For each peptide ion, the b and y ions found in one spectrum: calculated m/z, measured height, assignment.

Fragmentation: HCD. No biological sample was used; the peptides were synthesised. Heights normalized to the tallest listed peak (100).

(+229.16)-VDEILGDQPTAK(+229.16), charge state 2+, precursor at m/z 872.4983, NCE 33
'329.239','49' [b1]
'376.276','73' [y1]
'444.266','99' [b2]
'447.313','36' [y2]
'548.361','9' [y3]
'573.308','87' [b3]
'645.413','100' [y4]
'686.392','64' [b4]
'773.472','59' [y5]
'799.476','43' [b5]
'856.498','11' [b6]
'888.499','9' [y6]
'945.520','36' [y7]
'971.525','68' [b7]
'1058.604','22' [y8]
'1099.583','21' [b8]
'1171.688','7' [y9]
'1297.684','2' [b10]
'1300.731','6' [y10]
'1368.721','2' [b11]
'1415.758','3' [y11]

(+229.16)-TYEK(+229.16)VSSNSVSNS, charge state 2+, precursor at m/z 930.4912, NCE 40
'220.093','6' [y2]
'307.125','3' [y3]
'331.218','34' [b1]
'494.281','16' [b2]
'583.845','29' [b6++]
'623.324','41' [b3]
'627.361','28' [b7++]
'684.382','100' [b8++]
'727.898','79' [b9++]
'765.386','5' [y12++]
'777.432','20' [b10++]
'820.948','12' [b11++]
'877.970','4' [b12++]
'980.582','20' [b4]
'1079.650','11' [b5]
'1166.682','7' [b6]
'1237.659','3' [y10]
'1366.701','3' [y11]
'1367.757','11' [b8]
'1454.789','4' [b9]

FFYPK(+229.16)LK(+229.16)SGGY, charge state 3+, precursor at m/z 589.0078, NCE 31
'182.081','3' [y1]
'239.103','2' [y2]
'295.144','16' [b2]
'383.156','1' [y4]
'605.882','5' [y7++]
'654.408','100' [y8++]
'691.934','6' [b7++]
'735.450','5' [b8++]
'735.940','54' [y9++]
'740.414','5' [y5]
'809.474','8' [y10++]
'853.498','4' [y6]

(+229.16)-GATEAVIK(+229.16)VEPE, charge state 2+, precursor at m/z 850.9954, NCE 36
'148.060','4' [y1]
'245.113','21' [y2]
'287.192','13' [b1]
'358.229','16' [b2]
'459.276','10' [b3]
'588.319','20' [b4]
'614.887','81' [b8++]
'659.356','25' [b5]
'664.421','47' [b9++]
'728.942','100' [b10++]
'758.425','28' [b6]
'777.469','3' [b11++]
'830.482','9' [y5]
'871.509','16' [b7]
'943.566','6' [y6]
'1042.635','2' [y7]
'1113.672','2' [y8]
'1228.767','2' [b8]

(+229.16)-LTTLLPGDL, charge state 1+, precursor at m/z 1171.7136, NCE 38
'247.129','1' [y2]
'343.254','29' [b1]
'401.203','11' [y4]
'444.302','31' [b2]
'514.287','2' [y5]
'545.350','100' [b3]
'658.434','80' [b4]
'771.518','21' [b5]

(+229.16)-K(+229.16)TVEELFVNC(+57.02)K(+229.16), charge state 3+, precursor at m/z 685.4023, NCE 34
'268.657','2' [y2++]
'294.218','3' [b1++]
'325.678','5' [y3++]
'344.742','8' [b2++]
'375.212','2' [y4++]
'376.276','17' [y1]
'394.276','11' [b3++]
'448.747','1' [y5++]
'458.797','24' [b4++]
'523.318','91' [b5++]
'536.306','23' [y2]
'579.860','100' [b6++]
'587.428','3' [b1]
'634.331','1' [y8++]
'650.349','60' [y3]
'653.395','74' [b7++]
'688.476','2' [b2]
'702.929','19' [b8++]
'749.418','29' [y4]
'759.950','6' [b9++]
'787.544','2' [b3]
'896.486','15' [y5]
'916.587','2' [b4]
'1009.570','4' [y6]
'1045.629','6' [b5]
'1138.613','2' [y7]
'1158.714','4' [b6]
'1267.655','1' [y8]
'1305.782','2' [b7]

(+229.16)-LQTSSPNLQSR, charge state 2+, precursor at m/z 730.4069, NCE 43
'175.119','83' [y1]
'262.151','24' [y2]
'343.254','100' [b1]
'390.210','13' [y3]
'471.313','87' [b2]
'503.294','14' [y4]
'572.361','43' [b3]
'617.337','5' [y5]
'659.393','47' [b4]
'714.389','21' [y6]
'746.425','41' [b5]
'801.421','7' [y7]
'888.453','8' [y8]
'957.520','22' [b7]
'989.501','6' [y9]
'1117.560','6' [y10]

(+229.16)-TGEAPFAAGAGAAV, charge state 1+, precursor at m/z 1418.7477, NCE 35
'189.123','1' [y2]
'331.218','14' [b1]
'388.239','11' [b2]
'516.278','3' [y7]
'517.282','100' [b3]
'587.315','2' [y8]
'588.319','72' [b4]
'685.372','15' [b5]
'831.436','4' [y10]
'832.440','42' [b6]
'902.473','1' [y11]
'903.477','34' [b7]
'974.514','19' [b8]
'1031.536','14' [b9]
'1102.573','8' [b10]
'1159.594','9' [b11]
'1230.632','4' [b12]
'1301.669','2' [b13]

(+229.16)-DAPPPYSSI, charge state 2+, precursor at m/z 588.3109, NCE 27
'132.102','16' [y1]
'219.134','69' [y2]
'306.166','62' [y3]
'345.197','5' [b1]
'416.234','69' [b2]
'513.287','86' [b3]
'610.340','16' [b4]
'663.335','7' [y6]
'760.388','7' [y7]
'870.456','100' [b6]
'957.488','45' [b7]
'1044.520','9' [b8]

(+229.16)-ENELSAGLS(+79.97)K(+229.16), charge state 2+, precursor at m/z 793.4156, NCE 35
'359.213','59' [b1]
'376.276','73' [y1]
'473.256','31' [b2]
'602.298','100' [b3]
'715.382','57' [b4]
'784.417','11' [y5]
'802.414','50' [b5]
'873.452','30' [b6]
'930.473','36' [b7]
'1043.557','15' [b8]
'1113.575','5' [y8]

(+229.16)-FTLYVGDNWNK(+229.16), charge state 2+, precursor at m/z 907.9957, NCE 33
'376.276','72' [y1]
'377.239','99' [b1]
'478.286','93' [b2]
'490.319','55' [y2]
'591.370','100' [b3]
'676.398','23' [y3]
'754.434','97' [b4]
'790.441','91' [y4]
'853.502','57' [b5]
'905.468','13' [y5]
'910.524','10' [b6]
'962.489','77' [y6]
'1025.551','44' [b7]
'1061.558','36' [y7]
'1139.593','12' [b8]
'1224.621','27' [y8]
'1325.673','5' [b9]
'1337.705','9' [y9]
'1438.753','12' [y10]
'1439.716','20' [b10]